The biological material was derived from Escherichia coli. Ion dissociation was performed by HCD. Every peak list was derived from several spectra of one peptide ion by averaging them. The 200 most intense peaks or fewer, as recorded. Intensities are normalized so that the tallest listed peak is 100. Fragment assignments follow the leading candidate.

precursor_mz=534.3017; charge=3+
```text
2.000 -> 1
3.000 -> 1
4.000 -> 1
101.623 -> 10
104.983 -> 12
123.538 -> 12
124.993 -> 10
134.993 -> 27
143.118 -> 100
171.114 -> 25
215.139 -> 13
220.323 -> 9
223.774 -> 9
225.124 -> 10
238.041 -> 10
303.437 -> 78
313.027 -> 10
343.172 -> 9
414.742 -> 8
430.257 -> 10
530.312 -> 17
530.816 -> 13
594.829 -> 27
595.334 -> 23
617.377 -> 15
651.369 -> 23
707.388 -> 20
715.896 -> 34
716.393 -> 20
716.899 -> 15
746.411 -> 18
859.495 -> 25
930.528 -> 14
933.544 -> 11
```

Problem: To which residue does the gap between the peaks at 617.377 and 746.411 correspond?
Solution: With a residue mass of 129.043, glutamate (E) matches the gap of 129.034.

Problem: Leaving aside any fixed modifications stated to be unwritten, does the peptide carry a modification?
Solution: No, none.

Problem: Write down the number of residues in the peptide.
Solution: The peptide has 14 residues.

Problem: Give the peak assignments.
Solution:
mz,ion
143.118,a2+
171.114,b2+
430.257,y7++
530.312,y9++
530.816,y9++ iso1
594.829,y10++
595.334,y10++ iso1
617.377,y5+
651.369,y11++
707.388,y12-NH3++
715.896,y12++
716.393,y12++ iso1
716.899,y12++ iso2
746.411,y6+
859.495,y7+

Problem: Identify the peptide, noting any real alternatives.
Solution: GIELESLLEKLNSR
Confidence: 0.99